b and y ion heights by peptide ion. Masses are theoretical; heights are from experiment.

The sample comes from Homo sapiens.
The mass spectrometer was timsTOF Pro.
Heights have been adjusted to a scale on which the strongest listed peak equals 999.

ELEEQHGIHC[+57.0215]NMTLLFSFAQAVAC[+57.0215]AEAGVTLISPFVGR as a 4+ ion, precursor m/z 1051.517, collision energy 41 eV
• 544.83[262] y10^2
• 575.33[474] y5
• 617.27[383] b10^2
• 662.36[868] y6
• 739.81[414] b12^2
• 775.45[282] y7
• 888.53[494] y8
• 903.42[717] b15^2
• 973.51[91] y19^2
• 976.95[202] b16^2
• 989.58[303] y9
• 1088.65[192] y10
• 1094.00[999] b18^2
• 1126.08[575] y22^2
• 1129.52[222] b19^2
• 1145.67[414] y11
• 1193.55[686] b20^2
• 1199.61[212] y23^2
• 1216.70[474] y12
• 1229.07[454] b21^2
• 1278.60[646] b22^2
• 1314.12[565] b23^2
• 1345.75[353] y13
• 1394.14[676] b24^2
• 1576.82[313] y15

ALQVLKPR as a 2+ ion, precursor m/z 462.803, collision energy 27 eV
• 272.17[243] y2
• 313.19[222] b3
• 400.27[173] y3
• 412.26[321] b4
• 513.35[999] y4
• 612.42[493] y5
• 740.48[222] y6
• 853.56[251] y7

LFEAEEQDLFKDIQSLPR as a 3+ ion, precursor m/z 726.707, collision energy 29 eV
• 261.16[333] b2
• 272.17[488] y2
• 390.20[302] b3
• 461.24[434] b4
• 472.29[403] y4
• 552.31[449] y9^2
• 600.35[658] y5
• 666.37[85] y11^2
• 675.83[209] b11^2
• 713.43[240] y6
• 730.40[287] y12^2
• 794.92[805] y13^2
• 828.46[147] y7
• 859.44[356] y14^2
• 894.96[380] y15^2
• 956.55[349] y8
• 959.48[999] y16^2
• 962.41[70] b8
• 1216.70[139] y10

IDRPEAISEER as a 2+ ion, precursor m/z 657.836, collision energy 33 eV
• 304.16[999] y2
• 385.22[180] b3
• 611.31[426] b5
• 682.35[590] b6
• 704.36[344] y6
• 882.47[557] b8
• 930.45[328] y8
• 1011.51[999] b9
• 1140.55[901] b10

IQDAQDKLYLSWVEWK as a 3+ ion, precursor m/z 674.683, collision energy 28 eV
• 333.19[999] y2
• 456.74[619] b8^2
• 474.25[480] y7^2
• 556.27[290] b5
• 561.30[90] y4
• 594.82[420] b10^2
• 612.33[210] y9^2
• 671.30[200] b6
• 733.89[490] y11^2
• 747.38[90] y5
• 799.39[569] b7
• 833.44[260] y13^2
• 834.41[90] y6
• 845.43[519] b14^2
• 890.95[929] y14^2
• 912.48[549] b8
• 947.50[190] y7
• 954.98[430] y15^2
• 1110.56[220] y8
• 1223.65[90] y9

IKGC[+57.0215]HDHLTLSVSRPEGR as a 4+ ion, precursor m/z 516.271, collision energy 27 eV
• 229.62[999] y4^2
• 232.14[525] y2
• 356.17[401] b6^2
• 424.70[467] b7^2
• 444.24[379] y8^2
• 458.24[335] y4
• 459.24[620] b4
• 500.78[379] y9^2
• 531.76[510] b9^2
• 551.30[809] y10^2
• 596.30[525] b5
• 607.85[759] y11^2
• 676.38[438] y12^2
• 701.37[66] y6
• 711.32[153] b6
• 733.89[328] y13^2
• 802.92[350] b14^2
• 848.38[255] b7
• 887.47[80] y8

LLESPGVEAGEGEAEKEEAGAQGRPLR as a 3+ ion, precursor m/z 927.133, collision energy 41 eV
• 227.18[630] b2
• 356.22[583] b3
• 443.25[583] b4
• 656.36[535] y12^2
• 696.39[999] b7
• 825.44[238] b8
• 849.43[380] y16^2
• 927.93[285] b18^2
• 942.46[500] y18^2
• 977.98[583] y19^2
• 1042.50[761] y20^2
• 1092.04[619] y21^2
• 1120.55[476] y22^2
• 1169.08[654] y23^2
• 1212.59[690] y24^2
• 1268.60[714] b13
• 1277.11[107] y25^2
• 1311.71[297] y12
• 1333.65[428] y26^2

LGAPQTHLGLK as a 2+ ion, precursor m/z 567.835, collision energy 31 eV
• 260.20[500] y2
• 317.22[183] y3
• 430.30[547] y4
• 567.36[490] y5
• 668.41[999] y6
• 705.37[461] b7
• 796.47[730] y7
• 818.45[365] b8
• 875.47[423] b9
• 893.52[547] y8
• 964.56[490] y9
• 1021.58[202] y10

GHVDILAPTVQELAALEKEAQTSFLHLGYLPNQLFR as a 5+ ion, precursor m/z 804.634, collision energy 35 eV
• 409.18[553] b4
• 522.27[428] b5
• 630.83[446] b12^2
• 635.35[874] b6
• 677.37[945] y5
• 679.37[981] y11^2
• 706.39[839] b7
• 774.43[339] y6
• 803.44[820] b8
• 852.96[999] y14^2
• 887.51[482] y7
• 904.49[696] b9
• 967.52[178] y16^2
• 1107.59[464] y9

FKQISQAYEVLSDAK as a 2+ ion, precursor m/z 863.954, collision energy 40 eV
• 404.23[815] b3
• 420.21[999] y4
• 517.31[447] b4
• 533.29[579] y5
• 632.36[118] y6
• 732.40[473] b6
• 924.47[618] y8
• 995.50[447] y9
• 1095.55[434] b9
• 1123.56[302] y10
• 1194.62[460] b10
• 1210.59[605] y11
• 1307.70[289] b11
• 1323.68[486] y12
• 1451.74[592] y13
• 1580.80[263] b14

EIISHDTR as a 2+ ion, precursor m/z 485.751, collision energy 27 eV
• 243.13[599] b2
• 276.17[708] y2
• 356.22[527] b3
• 391.19[500] y3
• 528.25[291] y4
• 615.28[999] y5
• 695.34[227] b6
• 728.37[899] y6

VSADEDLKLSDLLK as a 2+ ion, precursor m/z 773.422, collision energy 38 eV
• 373.17[384] b4
• 373.28[999] y3
• 488.31[353] y4
• 502.21[377] b5
• 575.34[353] y5
• 617.24[230] b6
• 688.42[238] y6
• 730.33[384] b7
• 816.52[446] y7
• 858.42[346] b8
• 929.60[538] y8
• 1044.63[69] y9
• 1173.56[146] b11
• 1173.67[338] y10
• 1286.65[146] b12
• 1288.70[69] y11
• 1359.74[207] y12

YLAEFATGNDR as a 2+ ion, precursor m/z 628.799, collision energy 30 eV
• 277.15[454] b2
• 348.19[240] b3
• 404.19[148] y3
• 461.21[530] y4
• 477.23[255] b4
• 562.26[530] y5
• 624.30[240] b5
• 633.30[632] y6
• 695.34[321] b6
• 780.36[999] y7
• 909.41[678] y8
• 980.44[872] y9
• 1093.53[107] y10

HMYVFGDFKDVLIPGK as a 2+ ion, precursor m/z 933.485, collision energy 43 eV
• 269.11[999] b2
• 301.19[921] y3
• 414.27[444] y4
• 432.17[721] b3
• 527.36[611] y5
• 531.24[699] b4
• 626.42[755] y6
• 678.31[300] b5
• 735.33[266] b6
• 741.45[411] y7
• 850.36[688] b7
• 869.55[599] y8
• 997.42[255] b8
• 1016.61[411] y9
• 1125.52[211] b9
• 1188.66[189] y11
• 1240.55[588] b10
• 1335.73[122] y12
• 1339.61[300] b11
• 1434.80[344] y13
• 1452.70[400] b12
• 1565.78[766] b13
• 1597.86[111] y14